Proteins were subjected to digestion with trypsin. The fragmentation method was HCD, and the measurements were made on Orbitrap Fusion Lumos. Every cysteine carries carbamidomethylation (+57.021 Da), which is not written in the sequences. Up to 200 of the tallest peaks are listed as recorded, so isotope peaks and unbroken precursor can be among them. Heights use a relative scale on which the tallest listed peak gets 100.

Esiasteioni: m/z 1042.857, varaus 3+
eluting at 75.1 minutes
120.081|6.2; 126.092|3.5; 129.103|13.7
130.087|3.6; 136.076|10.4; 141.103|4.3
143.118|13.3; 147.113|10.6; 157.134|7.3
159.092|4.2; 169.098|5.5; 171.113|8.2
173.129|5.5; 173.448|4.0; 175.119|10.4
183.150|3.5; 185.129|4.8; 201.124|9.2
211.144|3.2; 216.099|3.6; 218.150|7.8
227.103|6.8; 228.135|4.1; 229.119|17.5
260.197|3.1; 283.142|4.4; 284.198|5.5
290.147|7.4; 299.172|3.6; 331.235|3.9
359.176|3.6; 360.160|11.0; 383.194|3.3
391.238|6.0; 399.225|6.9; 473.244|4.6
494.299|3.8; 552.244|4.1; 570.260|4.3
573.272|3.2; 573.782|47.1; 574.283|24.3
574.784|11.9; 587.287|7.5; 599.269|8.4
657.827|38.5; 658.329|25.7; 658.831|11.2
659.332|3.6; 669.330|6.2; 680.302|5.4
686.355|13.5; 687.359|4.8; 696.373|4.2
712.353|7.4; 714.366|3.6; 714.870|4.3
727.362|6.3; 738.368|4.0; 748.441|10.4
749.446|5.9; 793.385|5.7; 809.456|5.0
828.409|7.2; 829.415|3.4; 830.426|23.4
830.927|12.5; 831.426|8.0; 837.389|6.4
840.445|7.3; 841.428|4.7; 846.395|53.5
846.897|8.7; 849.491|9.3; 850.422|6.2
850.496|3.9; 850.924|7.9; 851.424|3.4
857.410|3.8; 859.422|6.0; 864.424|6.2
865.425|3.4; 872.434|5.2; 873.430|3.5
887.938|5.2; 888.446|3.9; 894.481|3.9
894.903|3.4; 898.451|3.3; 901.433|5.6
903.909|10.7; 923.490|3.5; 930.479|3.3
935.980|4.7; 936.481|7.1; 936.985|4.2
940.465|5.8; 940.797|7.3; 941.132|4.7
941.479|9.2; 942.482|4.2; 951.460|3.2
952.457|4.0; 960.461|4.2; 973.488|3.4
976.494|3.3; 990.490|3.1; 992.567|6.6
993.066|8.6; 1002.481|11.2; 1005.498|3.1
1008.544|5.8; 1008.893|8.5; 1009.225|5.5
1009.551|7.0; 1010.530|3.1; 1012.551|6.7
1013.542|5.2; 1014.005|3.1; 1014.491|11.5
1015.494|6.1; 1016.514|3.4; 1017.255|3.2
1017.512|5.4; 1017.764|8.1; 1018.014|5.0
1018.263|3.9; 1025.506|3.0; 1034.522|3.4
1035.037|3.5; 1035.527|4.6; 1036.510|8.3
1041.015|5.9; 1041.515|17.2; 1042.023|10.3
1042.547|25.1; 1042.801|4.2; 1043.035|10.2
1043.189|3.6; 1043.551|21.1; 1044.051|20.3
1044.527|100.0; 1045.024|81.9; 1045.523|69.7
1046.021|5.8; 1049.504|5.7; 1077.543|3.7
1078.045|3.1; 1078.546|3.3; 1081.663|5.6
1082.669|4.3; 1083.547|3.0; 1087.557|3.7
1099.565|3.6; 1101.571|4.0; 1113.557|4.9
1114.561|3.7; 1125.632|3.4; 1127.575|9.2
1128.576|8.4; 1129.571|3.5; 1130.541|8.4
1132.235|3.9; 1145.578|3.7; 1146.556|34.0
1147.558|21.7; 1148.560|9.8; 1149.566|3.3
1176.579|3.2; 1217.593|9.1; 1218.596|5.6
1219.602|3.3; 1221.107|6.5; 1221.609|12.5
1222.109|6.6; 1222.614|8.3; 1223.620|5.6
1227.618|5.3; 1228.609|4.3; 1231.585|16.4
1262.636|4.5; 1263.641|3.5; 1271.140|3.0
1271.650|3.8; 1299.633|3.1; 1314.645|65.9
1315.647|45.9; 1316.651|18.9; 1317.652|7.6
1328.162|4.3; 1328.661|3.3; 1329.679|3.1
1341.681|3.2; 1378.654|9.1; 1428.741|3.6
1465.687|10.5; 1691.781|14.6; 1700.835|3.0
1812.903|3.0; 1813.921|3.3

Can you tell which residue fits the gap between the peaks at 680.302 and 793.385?
Here the gap is 113.083, a match for leucine or isoleucine (L/I) with its residue mass of 113.084.

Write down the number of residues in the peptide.
28 amino acid residues.

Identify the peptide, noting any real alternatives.
VEMLNVWTKPGDITDIPAPGQALQFDDR (confident, 99%)

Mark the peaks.
mz,ion
1314.65,y12
573.78,y10++
1315.65,y12 iso1
657.83,y12++
1146.56,y10
658.33,y12++ iso1
574.28,y10++ iso1
1147.56,y10 iso1
1316.65,y12 iso2
229.12,b2
686.36,b6
1221.61,y22++ iso1
574.78,y10++ iso2
658.83,y12++ iso2
360.16,b3
175.12,y1
1148.56,y10 iso2
201.12,a2
1217.59,y11
599.27,int. PGDITD
1222.61,y22++ iso3
850.92,b15++ iso1
1317.65,y12 iso3
587.29,b5
290.15,y2
1222.11,y22++ iso2
1221.11,y22++
120.08,imm(F)
850.42,b15++
864.42,y7
669.33,b6-NH3
793.39,y6
1049.50,y9
1218.60,y11 iso1
680.30,y5
872.43,b7
687.36,b6 iso1
473.24,b4
283.14,int. PGQ
570.26,b5-NH3
714.87,y13++ iso1
159.09,imm(W)
552.24,y4
1101.57,b9
1077.54,y20++
714.37,y13++
659.33,y12++ iso3
359.18,int. MLN
865.43,y7 iso1
973.49,b8
851.42,b15++ iso2
1219.60,y11 iso2
383.19,int. PGDI
1078.55,y20++ iso2
1149.57,y10 iso3
898.45,b16-NH3++
1078.05,y20++ iso1

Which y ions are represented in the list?
y1, y2, y4, y5, y6, y7, y9, y10, y11, y12, y13, y20 and y22.

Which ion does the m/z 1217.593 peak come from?
mz=1217.593; ion=y11; description=the last 11 residues (APGQALQFDDR), charge 1+